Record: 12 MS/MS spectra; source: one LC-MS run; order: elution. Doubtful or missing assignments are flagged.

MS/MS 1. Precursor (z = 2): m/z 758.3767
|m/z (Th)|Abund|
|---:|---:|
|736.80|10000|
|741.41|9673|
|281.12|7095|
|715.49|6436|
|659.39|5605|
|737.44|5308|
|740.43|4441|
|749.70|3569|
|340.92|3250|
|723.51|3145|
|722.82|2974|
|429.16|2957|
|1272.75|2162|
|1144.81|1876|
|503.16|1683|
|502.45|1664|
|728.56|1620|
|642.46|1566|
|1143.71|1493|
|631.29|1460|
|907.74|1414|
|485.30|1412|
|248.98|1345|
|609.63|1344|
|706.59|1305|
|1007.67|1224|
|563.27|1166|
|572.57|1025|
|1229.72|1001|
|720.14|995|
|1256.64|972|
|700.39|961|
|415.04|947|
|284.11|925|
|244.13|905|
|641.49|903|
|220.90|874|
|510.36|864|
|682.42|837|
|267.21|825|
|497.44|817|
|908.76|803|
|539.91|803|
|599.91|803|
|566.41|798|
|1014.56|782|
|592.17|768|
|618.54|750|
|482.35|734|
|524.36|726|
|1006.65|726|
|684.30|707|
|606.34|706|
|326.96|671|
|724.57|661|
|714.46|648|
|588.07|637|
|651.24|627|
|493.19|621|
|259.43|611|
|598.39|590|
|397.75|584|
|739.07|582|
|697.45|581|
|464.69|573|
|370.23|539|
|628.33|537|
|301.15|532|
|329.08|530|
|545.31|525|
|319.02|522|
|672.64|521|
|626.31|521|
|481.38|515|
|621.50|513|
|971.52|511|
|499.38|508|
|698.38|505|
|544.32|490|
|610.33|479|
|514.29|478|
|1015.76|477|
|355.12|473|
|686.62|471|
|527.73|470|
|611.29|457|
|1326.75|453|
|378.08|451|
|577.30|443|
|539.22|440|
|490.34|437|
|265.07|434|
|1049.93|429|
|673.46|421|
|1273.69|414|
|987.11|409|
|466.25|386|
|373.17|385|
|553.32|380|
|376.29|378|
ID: none found

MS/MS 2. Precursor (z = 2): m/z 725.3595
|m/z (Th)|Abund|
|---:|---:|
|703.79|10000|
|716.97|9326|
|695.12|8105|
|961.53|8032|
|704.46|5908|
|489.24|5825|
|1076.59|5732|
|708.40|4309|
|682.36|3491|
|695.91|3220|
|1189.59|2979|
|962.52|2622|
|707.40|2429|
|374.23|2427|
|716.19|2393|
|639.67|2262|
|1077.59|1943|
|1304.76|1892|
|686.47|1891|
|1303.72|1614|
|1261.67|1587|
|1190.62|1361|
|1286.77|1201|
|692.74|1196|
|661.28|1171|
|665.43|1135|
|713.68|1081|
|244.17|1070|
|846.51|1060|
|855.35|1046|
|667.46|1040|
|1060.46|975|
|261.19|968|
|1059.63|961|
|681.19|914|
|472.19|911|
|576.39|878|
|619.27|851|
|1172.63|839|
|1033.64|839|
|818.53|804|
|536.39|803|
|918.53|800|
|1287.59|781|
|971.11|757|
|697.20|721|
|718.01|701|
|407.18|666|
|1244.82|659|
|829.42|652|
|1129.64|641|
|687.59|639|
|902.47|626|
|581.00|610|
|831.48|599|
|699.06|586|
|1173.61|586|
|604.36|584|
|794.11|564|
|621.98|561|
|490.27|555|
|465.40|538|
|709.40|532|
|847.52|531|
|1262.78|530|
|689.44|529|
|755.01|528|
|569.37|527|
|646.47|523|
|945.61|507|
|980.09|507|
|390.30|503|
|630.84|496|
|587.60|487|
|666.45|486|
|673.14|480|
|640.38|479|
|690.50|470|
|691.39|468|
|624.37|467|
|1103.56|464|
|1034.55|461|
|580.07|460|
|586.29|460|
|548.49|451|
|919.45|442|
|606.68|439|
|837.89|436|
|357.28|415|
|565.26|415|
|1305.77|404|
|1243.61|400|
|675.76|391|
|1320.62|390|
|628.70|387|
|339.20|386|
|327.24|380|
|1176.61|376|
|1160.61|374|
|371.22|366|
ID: (carb)-QYQRNIDDLNK
Assignment confidence: 0.80
Alternatives: none of these (confidence 0.20)
Annotation: 961.53 (b7+); 489.24 (y4+); 1076.59 (b8+); 1189.59 (b9+); 962.52 (b7+ iso1); 374.23 (y3+); 1077.59 (b8+ iso1); 1303.72 (b10+); 1261.67 (y10-NH3+); 1190.62 (b9+ iso1); 244.17 (y2-NH3+); 846.51 (b6+); 261.19 (y2+); 619.27 (b4+); 1172.63 (b9-NH3+); 829.42 (b6-NH3+); 831.48 (y7+); 1173.61 (b9-NH3+ iso1); 604.36 (y5+); 490.27 (y4+ iso1); 847.52 (b6+ iso1); 1262.78 (y10-NH3+ iso1); 586.29 (y5-H2O+); 357.28 (y3-NH3+)

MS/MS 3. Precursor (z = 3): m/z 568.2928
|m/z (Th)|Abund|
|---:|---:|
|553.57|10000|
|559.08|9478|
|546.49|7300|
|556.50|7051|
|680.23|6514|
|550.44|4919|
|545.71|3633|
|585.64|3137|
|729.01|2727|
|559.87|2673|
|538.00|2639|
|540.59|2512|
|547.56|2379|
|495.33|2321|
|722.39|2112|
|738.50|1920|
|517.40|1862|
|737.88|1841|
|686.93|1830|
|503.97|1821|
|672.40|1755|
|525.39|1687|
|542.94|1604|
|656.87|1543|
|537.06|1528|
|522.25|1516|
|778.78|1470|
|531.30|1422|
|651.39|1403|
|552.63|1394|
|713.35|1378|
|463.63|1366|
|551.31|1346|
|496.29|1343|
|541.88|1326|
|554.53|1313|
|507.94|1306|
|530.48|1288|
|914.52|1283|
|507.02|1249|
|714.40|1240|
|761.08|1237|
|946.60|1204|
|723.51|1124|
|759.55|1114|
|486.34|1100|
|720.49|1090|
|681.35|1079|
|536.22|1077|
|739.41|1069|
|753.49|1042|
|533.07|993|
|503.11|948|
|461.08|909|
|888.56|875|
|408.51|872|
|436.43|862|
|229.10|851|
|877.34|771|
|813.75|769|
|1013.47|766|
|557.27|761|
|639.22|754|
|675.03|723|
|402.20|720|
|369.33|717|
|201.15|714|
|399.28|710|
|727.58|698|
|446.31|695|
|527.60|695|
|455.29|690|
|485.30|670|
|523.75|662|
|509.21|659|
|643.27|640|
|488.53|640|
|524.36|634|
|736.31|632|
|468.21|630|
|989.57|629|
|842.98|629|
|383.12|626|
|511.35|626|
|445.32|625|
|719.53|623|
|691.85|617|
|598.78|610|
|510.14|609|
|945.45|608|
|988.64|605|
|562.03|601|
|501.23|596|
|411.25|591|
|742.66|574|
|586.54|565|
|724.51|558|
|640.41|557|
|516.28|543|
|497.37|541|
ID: VENGNEATESVK(carb)AAIK
Assignment confidence: 0.75
Alternatives: none of these (confidence 0.25)
Annotation: 495.33 (y9++); 722.39 (b14++); 737.88 (y14++); 686.93 (b13++); 672.40 (y6+); 778.78 (b15++); 531.30 (y10++); 651.39 (b12++); 759.55 (y7+); 888.56 (y8+); 408.51 (b8++); 229.10 (b2+); 402.20 (y4+); 201.15 (a2+); 643.27 (b6+); 989.57 (y9+); 383.12 (b4-NH3+); 516.28 (b10++)

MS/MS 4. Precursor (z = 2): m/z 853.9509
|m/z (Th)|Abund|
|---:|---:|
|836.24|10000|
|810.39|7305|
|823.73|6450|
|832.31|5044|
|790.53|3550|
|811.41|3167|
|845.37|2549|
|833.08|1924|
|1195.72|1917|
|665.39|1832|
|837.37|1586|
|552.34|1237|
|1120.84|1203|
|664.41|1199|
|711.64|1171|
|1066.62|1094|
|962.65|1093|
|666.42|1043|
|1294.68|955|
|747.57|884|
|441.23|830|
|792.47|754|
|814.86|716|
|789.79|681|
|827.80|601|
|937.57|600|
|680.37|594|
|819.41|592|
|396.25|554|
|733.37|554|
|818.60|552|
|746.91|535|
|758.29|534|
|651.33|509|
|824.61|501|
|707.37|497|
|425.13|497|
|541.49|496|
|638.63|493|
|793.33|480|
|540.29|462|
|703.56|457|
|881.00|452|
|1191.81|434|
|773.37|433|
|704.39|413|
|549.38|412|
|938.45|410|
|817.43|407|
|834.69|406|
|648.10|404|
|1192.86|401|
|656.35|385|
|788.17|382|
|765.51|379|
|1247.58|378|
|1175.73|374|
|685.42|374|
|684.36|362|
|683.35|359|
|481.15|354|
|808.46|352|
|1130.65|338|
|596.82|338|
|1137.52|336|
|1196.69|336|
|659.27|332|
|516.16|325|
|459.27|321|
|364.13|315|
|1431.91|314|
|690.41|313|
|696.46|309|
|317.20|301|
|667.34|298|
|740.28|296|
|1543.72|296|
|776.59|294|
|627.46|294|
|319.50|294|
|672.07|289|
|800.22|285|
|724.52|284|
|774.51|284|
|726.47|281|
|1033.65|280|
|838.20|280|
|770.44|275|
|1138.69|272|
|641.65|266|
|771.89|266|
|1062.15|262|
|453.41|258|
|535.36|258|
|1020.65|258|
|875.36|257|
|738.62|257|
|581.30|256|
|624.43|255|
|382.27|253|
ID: (carb)-QIKVEEGQTVYIEK
Assignment confidence: 0.75
Alternatives: QIK(carb)VEEGQTVYIEK (confidence 0.15)
Annotation under the best match: 810.39 (b7-NH3+); 811.41 (b7-NH3+ iso1); 1195.72 (y10+); 552.34 (y4+); 1066.62 (y9+); 1294.68 (y11+); 441.23 (y7++); 396.25 (b3-NH3+); 1196.69 (y10+ iso1); 1431.91 (b12+); 770.44 (b6+); 535.36 (y4-NH3+); 624.43 (b5-NH3+)

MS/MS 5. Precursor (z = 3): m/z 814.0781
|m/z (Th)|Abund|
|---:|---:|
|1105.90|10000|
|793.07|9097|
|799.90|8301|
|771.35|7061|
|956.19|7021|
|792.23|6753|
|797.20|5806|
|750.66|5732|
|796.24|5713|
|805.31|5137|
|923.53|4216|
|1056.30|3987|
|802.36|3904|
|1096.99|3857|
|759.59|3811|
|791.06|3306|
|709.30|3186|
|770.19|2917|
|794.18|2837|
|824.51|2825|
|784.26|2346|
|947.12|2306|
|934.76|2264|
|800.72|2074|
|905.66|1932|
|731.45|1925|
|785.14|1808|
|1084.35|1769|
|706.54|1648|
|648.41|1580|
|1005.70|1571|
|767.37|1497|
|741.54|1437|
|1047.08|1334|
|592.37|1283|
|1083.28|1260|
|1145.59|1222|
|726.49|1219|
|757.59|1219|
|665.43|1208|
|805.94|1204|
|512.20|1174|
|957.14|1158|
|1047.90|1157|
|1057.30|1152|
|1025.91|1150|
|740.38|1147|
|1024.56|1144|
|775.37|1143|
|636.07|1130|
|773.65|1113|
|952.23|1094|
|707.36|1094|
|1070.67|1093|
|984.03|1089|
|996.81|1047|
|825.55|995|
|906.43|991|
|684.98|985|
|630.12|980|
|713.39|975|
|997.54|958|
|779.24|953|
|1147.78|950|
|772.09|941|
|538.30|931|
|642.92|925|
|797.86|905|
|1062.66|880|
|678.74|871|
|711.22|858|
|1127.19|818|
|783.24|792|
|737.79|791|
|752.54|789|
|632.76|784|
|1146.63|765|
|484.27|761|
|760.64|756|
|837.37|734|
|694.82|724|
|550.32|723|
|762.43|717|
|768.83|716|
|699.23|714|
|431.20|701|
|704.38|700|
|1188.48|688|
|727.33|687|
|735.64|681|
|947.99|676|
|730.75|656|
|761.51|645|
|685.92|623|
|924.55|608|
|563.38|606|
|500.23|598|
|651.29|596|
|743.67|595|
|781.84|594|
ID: TEVTVTK(carb)VEDRDTVGTQYVEK
Assignment confidence: 0.85
Alternatives: none of these (confidence 0.15)
Annotation: 1105.90 (y19++); 956.19 (y16++); 923.53 (y8+); 1056.30 (y18++); 802.36 (b7+); 759.59 (b13++); 709.30 (b12++); 824.51 (y7+); 905.66 (y15++); 648.41 (y11++ or y5-H2O+); 1005.70 (y17++); 767.37 (y6+); 1083.28 (b19++); 1145.59 (b10+); 1024.56 (y9+); 952.23 (b17++); 825.55 (y7+ iso1); 1147.78 (b20++); 538.30 (y4+); 1146.63 (b10+ iso1); 837.37 (b15++); 431.20 (b4+); 924.55 (y8+ iso1); 651.29 (b11++)

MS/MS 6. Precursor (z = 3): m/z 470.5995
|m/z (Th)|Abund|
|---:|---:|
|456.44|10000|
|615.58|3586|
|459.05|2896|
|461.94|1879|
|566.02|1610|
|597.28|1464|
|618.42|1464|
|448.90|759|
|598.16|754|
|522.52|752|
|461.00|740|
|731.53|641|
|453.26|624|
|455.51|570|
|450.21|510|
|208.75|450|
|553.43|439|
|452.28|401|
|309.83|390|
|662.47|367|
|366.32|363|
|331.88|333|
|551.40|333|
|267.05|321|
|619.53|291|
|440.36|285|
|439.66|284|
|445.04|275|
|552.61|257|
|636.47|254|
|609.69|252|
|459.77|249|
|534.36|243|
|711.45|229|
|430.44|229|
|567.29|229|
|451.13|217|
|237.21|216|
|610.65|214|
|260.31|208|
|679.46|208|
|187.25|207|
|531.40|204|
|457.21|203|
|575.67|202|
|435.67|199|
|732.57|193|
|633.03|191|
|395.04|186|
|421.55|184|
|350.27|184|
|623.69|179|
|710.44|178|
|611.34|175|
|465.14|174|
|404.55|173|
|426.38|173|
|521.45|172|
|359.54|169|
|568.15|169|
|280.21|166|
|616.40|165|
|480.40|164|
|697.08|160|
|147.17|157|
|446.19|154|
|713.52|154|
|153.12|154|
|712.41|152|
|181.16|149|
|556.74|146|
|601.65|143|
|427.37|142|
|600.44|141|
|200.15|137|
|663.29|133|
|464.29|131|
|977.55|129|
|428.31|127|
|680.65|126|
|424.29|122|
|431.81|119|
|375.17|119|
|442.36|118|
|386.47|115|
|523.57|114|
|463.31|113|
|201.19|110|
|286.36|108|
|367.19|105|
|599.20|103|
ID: (carb)-HVSIAQLSDRLK
Assignment confidence: 0.90
Annotation: 615.58 (y11++); 566.02 (y10++); 618.42 (y5+); 522.52 (y9++); 731.53 (y6+); 366.32 (y6++); 551.40 (b5+); 619.53 (y5+ iso1); 440.36 (b8++); 430.44 (y7++); 260.31 (y2+); 679.46 (b6+); 531.40 (y4+); 732.57 (y6+ iso1)

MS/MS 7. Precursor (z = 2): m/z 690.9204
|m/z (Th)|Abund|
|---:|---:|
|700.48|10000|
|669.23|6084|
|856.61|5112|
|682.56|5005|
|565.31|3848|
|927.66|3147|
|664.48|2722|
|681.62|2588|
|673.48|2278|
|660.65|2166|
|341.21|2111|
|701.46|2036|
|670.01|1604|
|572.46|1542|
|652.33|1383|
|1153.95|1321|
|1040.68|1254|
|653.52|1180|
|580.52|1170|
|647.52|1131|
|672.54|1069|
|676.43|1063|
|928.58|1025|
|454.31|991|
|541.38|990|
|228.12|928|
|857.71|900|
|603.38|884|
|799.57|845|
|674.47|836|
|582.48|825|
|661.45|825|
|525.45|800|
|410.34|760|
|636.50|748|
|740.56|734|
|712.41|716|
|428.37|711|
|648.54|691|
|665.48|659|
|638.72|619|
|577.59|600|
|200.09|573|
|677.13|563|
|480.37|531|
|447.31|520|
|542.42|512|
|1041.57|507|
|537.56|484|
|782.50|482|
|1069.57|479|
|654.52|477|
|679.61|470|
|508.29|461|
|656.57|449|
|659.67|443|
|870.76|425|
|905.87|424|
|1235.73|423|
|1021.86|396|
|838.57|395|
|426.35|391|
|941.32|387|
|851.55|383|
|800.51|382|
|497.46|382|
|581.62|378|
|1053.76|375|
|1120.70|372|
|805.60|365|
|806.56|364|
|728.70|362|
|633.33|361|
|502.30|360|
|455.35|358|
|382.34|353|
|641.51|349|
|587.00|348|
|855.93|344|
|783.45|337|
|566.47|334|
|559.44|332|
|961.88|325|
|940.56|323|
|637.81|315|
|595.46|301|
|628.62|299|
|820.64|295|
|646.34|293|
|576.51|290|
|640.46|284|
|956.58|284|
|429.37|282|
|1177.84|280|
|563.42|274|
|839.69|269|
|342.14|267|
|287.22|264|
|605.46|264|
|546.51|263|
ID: (cam)-GILLAGVPGVSRGK
Assignment confidence: 0.65
Alternatives: none of these (confidence 0.35)
Annotation: 700.48 (y7+); 856.61 (y9+); 927.66 (y10+); 681.62 (b7+); 341.21 (b3+); 701.46 (y7+ iso1); 1153.95 (y12+); 1040.68 (y11+); 928.58 (y10+ iso1); 454.31 (b4+); 228.12 (b2+); 857.71 (y9+ iso1); 603.38 (y6+); 799.57 (y8+); 582.48 (b6+); 525.45 (b5+); 447.31 (y4+); 1041.57 (y11+ iso1); 782.50 (y8-NH3+); 838.57 (y9-H2O+); 426.35 (a4+); 800.51 (y8+ iso1); 497.46 (a5+); 455.35 (b4+ iso1); 1177.84 (b12+); 546.51 (y5+)

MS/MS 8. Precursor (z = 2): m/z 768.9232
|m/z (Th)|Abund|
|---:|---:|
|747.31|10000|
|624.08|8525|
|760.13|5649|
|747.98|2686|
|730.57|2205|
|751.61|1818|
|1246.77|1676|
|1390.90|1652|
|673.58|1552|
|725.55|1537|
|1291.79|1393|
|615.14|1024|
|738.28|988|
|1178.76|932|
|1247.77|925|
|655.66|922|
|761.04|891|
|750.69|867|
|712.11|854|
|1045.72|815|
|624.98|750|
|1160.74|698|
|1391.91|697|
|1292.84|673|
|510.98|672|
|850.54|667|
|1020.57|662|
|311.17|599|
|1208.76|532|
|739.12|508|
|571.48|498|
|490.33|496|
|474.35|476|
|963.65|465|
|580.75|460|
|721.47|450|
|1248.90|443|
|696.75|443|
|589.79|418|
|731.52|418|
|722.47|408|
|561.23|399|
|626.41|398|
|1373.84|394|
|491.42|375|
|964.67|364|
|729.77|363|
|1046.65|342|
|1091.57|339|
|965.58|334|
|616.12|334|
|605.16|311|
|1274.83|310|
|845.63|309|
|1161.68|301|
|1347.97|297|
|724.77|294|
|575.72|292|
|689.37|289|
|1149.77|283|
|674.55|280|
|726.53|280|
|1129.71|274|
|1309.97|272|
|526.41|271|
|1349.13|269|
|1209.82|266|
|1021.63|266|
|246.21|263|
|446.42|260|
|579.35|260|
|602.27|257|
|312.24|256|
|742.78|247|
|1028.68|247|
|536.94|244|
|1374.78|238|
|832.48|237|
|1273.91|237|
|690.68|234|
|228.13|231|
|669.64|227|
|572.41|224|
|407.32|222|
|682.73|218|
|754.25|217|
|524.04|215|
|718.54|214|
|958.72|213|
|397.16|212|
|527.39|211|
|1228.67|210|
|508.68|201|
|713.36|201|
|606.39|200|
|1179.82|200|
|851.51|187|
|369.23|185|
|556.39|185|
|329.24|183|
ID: (carb)-ALTYSLDRQSIVK
Assignment confidence: 0.85
Alternatives: none of these (confidence 0.15)
Annotation: 760.13 (prec-H2O++); 730.57 (y6+); 1390.90 (b12+); 1291.79 (b11+); 1178.76 (b10+); 655.66 (y11++); 712.11 (y12++); 1045.72 (y9+); 1160.74 (b10-H2O+); 1391.91 (b12+ iso1); 1208.76 (y10+); 474.35 (b4-H2O+); 963.65 (b8+); 731.52 (y6+ iso1); 1373.84 (b12-NH3+); 964.67 (b8+ iso1); 1046.65 (y9+ iso1); 1091.57 (b9+); 1274.83 (b11-NH3+); 845.63 (y7+); 1209.82 (y10+ iso1); 246.21 (y2+); 446.42 (y4+); 579.35 (b5+); 1028.68 (y9-NH3+); 1374.78 (b12-NH3+ iso1); 958.72 (y8+); 1179.82 (b10+ iso1); 556.39 (y5-H2O+); 329.24 (b3+)

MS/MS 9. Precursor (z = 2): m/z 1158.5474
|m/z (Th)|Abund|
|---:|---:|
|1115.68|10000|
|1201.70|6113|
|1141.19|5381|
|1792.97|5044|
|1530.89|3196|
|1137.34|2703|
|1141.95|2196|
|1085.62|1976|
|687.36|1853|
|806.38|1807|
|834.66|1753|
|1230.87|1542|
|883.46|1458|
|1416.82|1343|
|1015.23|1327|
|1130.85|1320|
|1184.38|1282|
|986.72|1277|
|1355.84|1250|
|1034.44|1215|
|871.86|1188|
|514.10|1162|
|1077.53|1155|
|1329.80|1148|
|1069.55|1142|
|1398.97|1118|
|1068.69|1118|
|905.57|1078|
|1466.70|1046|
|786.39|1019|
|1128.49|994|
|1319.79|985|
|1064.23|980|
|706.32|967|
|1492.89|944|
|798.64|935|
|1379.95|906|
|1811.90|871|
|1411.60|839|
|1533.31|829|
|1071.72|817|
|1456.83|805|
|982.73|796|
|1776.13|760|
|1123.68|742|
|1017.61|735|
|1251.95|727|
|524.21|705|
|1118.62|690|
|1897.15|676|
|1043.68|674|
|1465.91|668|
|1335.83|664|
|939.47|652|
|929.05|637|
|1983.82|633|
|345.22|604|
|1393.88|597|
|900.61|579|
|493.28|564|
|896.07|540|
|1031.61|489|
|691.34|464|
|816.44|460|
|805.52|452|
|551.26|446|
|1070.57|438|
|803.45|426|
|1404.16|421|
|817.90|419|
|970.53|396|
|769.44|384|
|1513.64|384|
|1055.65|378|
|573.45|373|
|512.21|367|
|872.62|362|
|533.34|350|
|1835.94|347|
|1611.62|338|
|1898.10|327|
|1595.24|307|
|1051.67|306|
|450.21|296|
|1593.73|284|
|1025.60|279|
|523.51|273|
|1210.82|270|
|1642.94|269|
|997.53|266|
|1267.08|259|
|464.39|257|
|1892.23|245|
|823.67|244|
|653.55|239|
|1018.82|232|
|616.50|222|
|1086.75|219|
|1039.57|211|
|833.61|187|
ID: (carb)-EDHVYVNSVDPLAQGGTAWSK
Assignment confidence: 0.85
Alternatives: none of these (confidence 0.15)
Annotation: 1115.68 (y11+); 1201.70 (b10+); 1792.97 (y17+); 1530.89 (y15+); 1085.62 (b20++); 687.36 (b5+); 834.66 (y8+ or b15++); 1230.87 (y12+); 883.46 (b7-NH3+); 1416.82 (y14+); 1015.23 (y19++); 1329.80 (y13+); 1069.55 (b9-NH3+); 1068.69 (b9-H2O+); 905.57 (y9+); 786.39 (b6+); 706.32 (y7+); 524.21 (b4+); 1465.91 (b13-NH3+); 1393.88 (b12-H2O+); 900.61 (b7+); 816.44 (y8-H2O+); 1070.57 (b9-NH3+ iso1); 970.53 (b8-NH3+); 769.44 (b6-NH3+); 1593.73 (b14-NH3+)

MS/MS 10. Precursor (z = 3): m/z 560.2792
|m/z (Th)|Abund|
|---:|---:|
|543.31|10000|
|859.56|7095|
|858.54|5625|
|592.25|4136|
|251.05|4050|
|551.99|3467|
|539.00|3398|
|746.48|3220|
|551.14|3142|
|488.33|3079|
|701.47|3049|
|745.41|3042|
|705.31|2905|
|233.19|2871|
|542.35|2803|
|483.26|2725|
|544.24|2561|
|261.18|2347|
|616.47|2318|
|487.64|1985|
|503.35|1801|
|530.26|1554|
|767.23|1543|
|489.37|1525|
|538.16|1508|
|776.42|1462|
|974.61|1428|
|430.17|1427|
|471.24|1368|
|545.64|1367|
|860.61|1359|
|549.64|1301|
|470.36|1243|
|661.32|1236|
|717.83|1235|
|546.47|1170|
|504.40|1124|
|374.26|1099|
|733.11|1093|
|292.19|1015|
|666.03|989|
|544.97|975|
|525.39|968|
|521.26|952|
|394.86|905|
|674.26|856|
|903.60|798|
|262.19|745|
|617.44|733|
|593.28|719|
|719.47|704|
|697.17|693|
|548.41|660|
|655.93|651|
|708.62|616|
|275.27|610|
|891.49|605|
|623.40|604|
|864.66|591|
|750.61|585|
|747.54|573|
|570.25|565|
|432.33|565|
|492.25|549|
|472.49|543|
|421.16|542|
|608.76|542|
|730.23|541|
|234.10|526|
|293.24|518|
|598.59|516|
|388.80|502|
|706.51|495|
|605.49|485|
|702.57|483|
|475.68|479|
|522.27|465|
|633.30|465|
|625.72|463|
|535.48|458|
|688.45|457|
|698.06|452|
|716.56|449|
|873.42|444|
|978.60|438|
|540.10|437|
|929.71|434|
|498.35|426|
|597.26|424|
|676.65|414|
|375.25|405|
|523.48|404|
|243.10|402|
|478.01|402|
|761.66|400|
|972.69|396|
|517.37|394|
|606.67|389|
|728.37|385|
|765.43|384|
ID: (carb)-ARVISMSDAINEAMK
Assignment confidence: 0.65
Alternatives: none of these (confidence 0.35)
Annotation: 592.25 (y5+); 701.47 (b13++ or b6+); 705.31 (y6+); 542.35 (a5+); 483.26 (b4+); 261.18 (y2-NH3+); 487.64 (b9++); 767.23 (b14++); 776.42 (y7+); 974.61 (b9+); 666.03 (b12++); 394.86 (b7++); 593.28 (y5+ iso1); 891.49 (y8+); 570.25 (b5+); 388.80 (y7++); 706.51 (y6+ iso1); 243.10 (a2+)

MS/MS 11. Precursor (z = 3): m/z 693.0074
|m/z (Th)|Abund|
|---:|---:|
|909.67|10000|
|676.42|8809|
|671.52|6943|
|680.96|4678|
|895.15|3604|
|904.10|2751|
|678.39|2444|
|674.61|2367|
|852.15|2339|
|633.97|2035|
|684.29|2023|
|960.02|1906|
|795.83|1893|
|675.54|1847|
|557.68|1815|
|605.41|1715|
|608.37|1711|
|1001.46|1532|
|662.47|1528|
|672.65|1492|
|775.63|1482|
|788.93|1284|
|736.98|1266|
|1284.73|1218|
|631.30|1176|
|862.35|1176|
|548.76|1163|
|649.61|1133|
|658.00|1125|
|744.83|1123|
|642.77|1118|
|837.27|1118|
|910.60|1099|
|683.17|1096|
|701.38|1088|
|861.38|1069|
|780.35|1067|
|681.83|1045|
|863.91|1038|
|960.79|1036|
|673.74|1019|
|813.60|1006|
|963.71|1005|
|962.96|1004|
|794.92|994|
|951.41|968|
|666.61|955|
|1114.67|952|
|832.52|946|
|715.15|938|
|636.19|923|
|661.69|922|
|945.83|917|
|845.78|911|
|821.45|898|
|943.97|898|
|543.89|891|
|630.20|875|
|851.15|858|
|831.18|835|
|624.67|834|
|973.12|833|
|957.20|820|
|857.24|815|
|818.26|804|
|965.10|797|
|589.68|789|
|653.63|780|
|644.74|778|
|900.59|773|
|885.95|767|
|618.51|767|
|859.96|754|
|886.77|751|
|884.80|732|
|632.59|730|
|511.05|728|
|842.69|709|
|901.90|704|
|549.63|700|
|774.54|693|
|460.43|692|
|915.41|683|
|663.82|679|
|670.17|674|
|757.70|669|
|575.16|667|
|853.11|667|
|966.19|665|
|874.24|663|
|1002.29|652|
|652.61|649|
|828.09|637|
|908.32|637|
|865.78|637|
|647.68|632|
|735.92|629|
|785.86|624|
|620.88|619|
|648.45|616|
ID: (carb)-GAVTEFDHTLTSVAEETVK
Assignment confidence: 0.75
Alternatives: none of these (confidence 0.25)
Annotation: 676.42 (y6+); 895.15 (y16-H2O++); 904.10 (y16++); 605.41 (y5+); 608.37 (b11++); 1001.46 (b9+); 775.63 (y7+); 788.93 (y14++); 736.98 (b14++); 862.35 (y8+); 658.00 (y12++); 701.38 (b13++); 963.71 (y9+); 1114.67 (b10+); 589.68 (y11++); 900.59 (b8+); 1002.29 (b9+ iso1)

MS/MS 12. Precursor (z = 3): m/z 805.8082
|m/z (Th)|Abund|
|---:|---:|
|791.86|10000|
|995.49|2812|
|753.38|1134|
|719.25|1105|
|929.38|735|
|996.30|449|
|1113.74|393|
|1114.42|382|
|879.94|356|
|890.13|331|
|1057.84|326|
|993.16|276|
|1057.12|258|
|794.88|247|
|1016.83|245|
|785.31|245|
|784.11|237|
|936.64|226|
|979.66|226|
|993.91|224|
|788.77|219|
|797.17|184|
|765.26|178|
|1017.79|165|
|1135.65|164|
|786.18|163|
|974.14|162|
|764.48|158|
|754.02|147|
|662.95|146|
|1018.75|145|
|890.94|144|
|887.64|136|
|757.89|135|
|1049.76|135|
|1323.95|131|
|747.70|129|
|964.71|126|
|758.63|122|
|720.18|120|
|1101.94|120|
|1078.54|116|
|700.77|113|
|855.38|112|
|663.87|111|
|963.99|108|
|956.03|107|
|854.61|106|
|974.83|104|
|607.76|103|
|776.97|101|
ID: (carb)-TGPKPIAVGDLPVSVRGLVQQIK
Assignment confidence: 0.30
Alternatives: none of these (confidence 0.70)
Annotation: 995.49 (y19++); 719.25 (y13++); 890.13 (y17++); 785.31 (y7+); 979.66 (b10+)

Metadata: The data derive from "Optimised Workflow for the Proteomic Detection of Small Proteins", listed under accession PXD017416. The sample derives from Bacillus subtilis subsp. subtilis str. 168. It compares small protein enrichment on small-pore solid phase material, alternative proteases to trypsin (Lys-C, Arg-C, chymotrypsin) and a proteogenomic search database, and applies the protocol to cells grown under 14 conditions. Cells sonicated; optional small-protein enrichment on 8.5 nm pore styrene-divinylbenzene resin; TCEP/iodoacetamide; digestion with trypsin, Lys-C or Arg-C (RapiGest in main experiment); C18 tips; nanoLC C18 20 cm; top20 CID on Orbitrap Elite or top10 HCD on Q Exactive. Digestion protease: trypsin. Fragmentation technique: CID. Fragment m/z values are accurate only to about 0.5.